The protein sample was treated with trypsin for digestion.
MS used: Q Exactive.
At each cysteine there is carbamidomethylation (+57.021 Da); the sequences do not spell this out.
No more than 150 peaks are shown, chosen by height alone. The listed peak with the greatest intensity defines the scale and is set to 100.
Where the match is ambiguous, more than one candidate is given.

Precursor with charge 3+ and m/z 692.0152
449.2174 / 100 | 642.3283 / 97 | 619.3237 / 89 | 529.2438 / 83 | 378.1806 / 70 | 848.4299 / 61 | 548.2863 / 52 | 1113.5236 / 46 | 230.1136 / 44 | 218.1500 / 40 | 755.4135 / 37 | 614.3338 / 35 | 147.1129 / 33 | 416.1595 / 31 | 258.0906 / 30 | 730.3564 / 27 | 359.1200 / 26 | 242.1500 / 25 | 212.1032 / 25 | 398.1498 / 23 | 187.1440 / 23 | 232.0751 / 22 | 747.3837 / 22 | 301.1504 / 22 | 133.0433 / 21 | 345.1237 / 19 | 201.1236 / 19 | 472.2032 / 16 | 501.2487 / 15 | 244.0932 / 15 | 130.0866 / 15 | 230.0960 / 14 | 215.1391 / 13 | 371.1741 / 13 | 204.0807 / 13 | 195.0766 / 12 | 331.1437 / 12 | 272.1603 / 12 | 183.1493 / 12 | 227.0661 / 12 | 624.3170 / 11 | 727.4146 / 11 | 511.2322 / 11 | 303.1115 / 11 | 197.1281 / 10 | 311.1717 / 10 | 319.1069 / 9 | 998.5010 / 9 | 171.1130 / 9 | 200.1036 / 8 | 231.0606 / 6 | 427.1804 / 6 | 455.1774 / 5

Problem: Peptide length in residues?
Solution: Number of residues: 19.

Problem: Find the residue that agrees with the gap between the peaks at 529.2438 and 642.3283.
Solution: The interval measures 113.0845 and matches leucine or isoleucine (L/I), residue mass 113.0841.

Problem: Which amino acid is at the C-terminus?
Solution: The residue is lysine (K).

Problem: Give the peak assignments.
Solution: {"147.1129": "y1 +K", "218.1500": "y2 +A", "378.1806": "y3 +C", "449.2174": "y4 +A", "548.2863": "y5 +V", "619.3237": "y6 +A", "747.3837": "y7 +Q", "848.4299": "y8 +T", "371.1741": "b3 +IPC", "529.2438": "b5 +SA", "642.3283": "b6 +L", "755.4135": "b7 +L", "998.5010": "b9 +QD", "1113.5236": "b10 +D", "130.0866": "y1-NH3", "201.1236": "y2-NH3", "730.3564": "y7-NH3", "511.2322": "b5-H2O", "624.3170": "b6-H2O", "183.1493": "a2", "501.2487": "a5", "614.3338": "a6", "727.4146": "a7", "171.1130": "int(AV)", "187.1440": "int(IT-CO)", "197.1281": "int(IT-H2O)", "200.1036": "int(QA)", "204.0807": "int(AC-CO)", "212.1032": "int(TQ-H2O)", "215.1391": "int(IT)", "230.0960": "int(PC-CO)", "230.1136": "int(TQ)", "231.0606": "int(DD)", "232.0751": "int(AC)", "242.1500": "int(LQ)", "244.0932": "int(QD)", "258.0906": "int(PC)", "272.1603": "int(SAL)", "301.1504": "int(TQA)", "303.1115": "int(ACA)", "319.1069": "int(CSA)", "331.1437": "int(VAC)", "345.1237": "int(PCS)", "359.1200": "int(QDD)", "416.1595": "int(PCSA)", "472.2032": "int(LQDD)", "133.0433": "C(cam) immonium"}

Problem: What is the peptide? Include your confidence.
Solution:
- IPCSALLQDDITQAVACAK (0.98)

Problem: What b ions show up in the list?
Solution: b3, b5, b6, b7, b9 and b10.

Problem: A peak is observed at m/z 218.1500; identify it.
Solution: The ion at m/z 218.1500 is y2, corresponding to the last 2 residues (AK), charge 1+.